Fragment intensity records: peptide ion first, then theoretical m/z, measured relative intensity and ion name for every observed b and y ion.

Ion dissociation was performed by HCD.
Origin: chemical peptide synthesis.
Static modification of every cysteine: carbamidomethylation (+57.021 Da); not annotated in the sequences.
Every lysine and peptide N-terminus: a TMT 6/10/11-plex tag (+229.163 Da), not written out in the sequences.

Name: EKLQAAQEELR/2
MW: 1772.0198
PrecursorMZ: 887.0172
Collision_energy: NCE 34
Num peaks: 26
175.119 69 y1
288.203 100 y2
359.213 22 b1
417.246 31 y3
514.829 10 b5^2
546.288 4 y4
550.347 11 b6^2
614.377 26 b7^2
674.347 8 y5
678.898 39 b8^2
707.914 48 y10^2
716.471 25 b2
743.419 71 b9^2
745.384 13 y6
799.961 37 b10^2
816.421 19 y7
829.555 18 b3
944.480 17 y8
957.613 21 b4
1028.651 14 b5
1057.564 15 y9
1227.746 8 b7
1356.789 12 b8
1414.822 8 y10
1485.831 21 b9
1598.915 12 b10

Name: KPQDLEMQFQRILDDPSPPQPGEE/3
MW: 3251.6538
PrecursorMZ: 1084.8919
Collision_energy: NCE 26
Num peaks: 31
148.060 1 y1
277.103 2 y2
294.218 1 b1^2
334.124 2 y3
431.177 100 y4
464.287 5 b4^2
559.236 1 y5
585.350 1 b6^2
587.428 6 b1
650.870 3 b7^2
656.289 5 y6
714.900 4 b8^2
753.341 70 y7
788.434 3 b9^2
840.373 2 y8
852.463 2 b10^2
927.566 4 b4
930.514 7 b11^2
937.426 14 y9
987.056 5 b12^2
1043.598 10 b13^2
1052.453 4 y10
1101.111 26 b14^2
1158.625 50 b15^2
1167.480 2 y11
1169.693 1 b6
1207.151 2 b16^2
1250.667 49 b17^2
1299.193 3 b18^2
1347.720 1 b19^2
1411.749 42 b20^2

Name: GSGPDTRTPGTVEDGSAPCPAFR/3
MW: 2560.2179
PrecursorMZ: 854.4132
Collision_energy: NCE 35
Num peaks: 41
175.119 13 y1
287.192 4 b1
322.187 1 y2
374.184 2 y6^2
374.224 3 b2
431.245 6 b3
450.740 8 b7^2
490.277 7 y4
501.264 5 b8^2
628.825 3 b11^2
643.325 86 b5
678.359 4 b12^2
742.881 8 b13^2
744.373 3 b6
747.361 16 y6
780.859 4 y15^2
800.394 38 b14^2
818.398 6 y7
828.905 3 b15^2
831.383 1 y16^2
872.421 10 b16^2
900.474 1 b7
905.430 3 y8
907.940 14 b17^2
909.434 1 y17^2
959.957 100 y18^2
962.451 55 y9
1001.521 1 b8
1036.481 8 b19^2
1065.997 2 y20^2
1077.478 11 y10
1094.508 3 y21^2
1120.526 4 b21^2
1138.024 2 y22^2
1194.060 6 b22^2
1206.521 10 y11
1305.589 4 y12
1406.637 1 y13
1463.658 3 y14
1560.711 10 y15
1661.759 2 y16

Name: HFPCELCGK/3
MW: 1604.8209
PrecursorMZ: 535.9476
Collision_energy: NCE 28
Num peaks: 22
257.652 3 b2^2
297.168 24 y3^2
306.179 4 b3^2
353.710 7 y4^2
367.229 16 b1
376.276 8 y1
386.194 25 b4^2
433.297 66 y2
450.715 100 b5^2
498.246 2 y6^2
507.257 36 b6^2
514.298 47 b2
546.773 17 y7^2
587.273 6 b7^2
593.328 83 y3
620.307 3 y8^2
706.412 19 y4
771.381 4 b4
835.455 6 y5
900.424 12 b5
995.485 2 y6
1013.508 6 b6

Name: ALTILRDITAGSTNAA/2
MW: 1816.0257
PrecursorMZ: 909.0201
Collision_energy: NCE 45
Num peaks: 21
161.092 14 y2
275.135 1 y3
301.207 100 b1
414.291 59 b2
515.339 88 b3
563.363 2 b8^2
613.887 5 b9^2
628.423 69 b4
649.406 3 b10^2
677.916 6 b11^2
721.432 4 b12^2
741.507 28 b5
771.956 1 b13^2
828.978 3 b14^2
897.608 3 b6
1012.635 6 b7
1076.533 1 y11
1189.617 2 y12
1226.767 1 b9
1302.701 2 y13
1354.826 1 b11